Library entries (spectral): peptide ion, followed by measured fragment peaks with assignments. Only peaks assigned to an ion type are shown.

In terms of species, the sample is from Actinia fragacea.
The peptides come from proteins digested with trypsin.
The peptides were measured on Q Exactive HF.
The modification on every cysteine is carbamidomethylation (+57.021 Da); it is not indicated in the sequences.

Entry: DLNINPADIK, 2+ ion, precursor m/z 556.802
129.102	11 y1-H2O
130.086	6 y1-NH3
147.112	14 y1
187.071	4 int. AD
200.138	19 int. LN-CO
201.122	100 a2
212.101	4 int. NP
228.133	14 int. LN
229.117	28 b2
260.195	16 y2
283.139	2 int. NPA
284.122	15 int. PAD
325.149	5 b3-H2O
342.176	3 int. NIN
343.159	26 b3
375.221	7 y3
397.206	7 int. PADI
398.165	13 int. NPAD
446.258	3 y4
456.243	3 b4
525.299	4 y5-H2O
543.310	45 y5
640.328	4 y6-NH3
657.353	33 y6
770.435	14 y7
867.451	5 y8-NH3
884.478	24 y8
Confidence in the match: 99%